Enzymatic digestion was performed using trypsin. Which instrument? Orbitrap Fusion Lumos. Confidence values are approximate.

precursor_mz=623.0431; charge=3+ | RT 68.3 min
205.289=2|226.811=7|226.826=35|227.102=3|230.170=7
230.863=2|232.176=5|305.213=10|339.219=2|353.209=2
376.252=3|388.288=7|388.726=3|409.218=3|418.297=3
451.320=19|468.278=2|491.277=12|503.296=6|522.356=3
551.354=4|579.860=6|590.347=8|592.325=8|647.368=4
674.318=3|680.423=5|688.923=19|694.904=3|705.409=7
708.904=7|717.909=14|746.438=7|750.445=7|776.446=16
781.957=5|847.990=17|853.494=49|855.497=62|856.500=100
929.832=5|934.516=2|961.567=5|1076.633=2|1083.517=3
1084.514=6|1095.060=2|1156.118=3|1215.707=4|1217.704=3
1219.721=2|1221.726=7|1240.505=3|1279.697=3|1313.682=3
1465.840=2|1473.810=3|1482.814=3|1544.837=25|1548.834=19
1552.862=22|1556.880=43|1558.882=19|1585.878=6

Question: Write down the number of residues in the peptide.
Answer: Residues: 11.

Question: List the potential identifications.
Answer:
1. [TMTpro]-ADTLAILREEK[TMTpro] - confident, 99%

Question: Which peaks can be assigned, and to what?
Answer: 451.320 is y(1); 688.923 is y(9)^2+; 746.438 is y(10)^2+; 376.252 is b(1); 491.277 is b(2); 592.325 is b(3); 705.409 is b(4); 776.446 is b(5); 579.860 is b(8)^2+; 708.904 is b(10)^2+; 961.567 is y(5)-17; 305.213 is intact tag

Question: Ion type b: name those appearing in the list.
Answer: b1, b2, b3, b4, b5, b8 and b10.

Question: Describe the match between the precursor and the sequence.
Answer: The theoretical value, m/z 623.0430, yields a relative error of +0.2 ppm.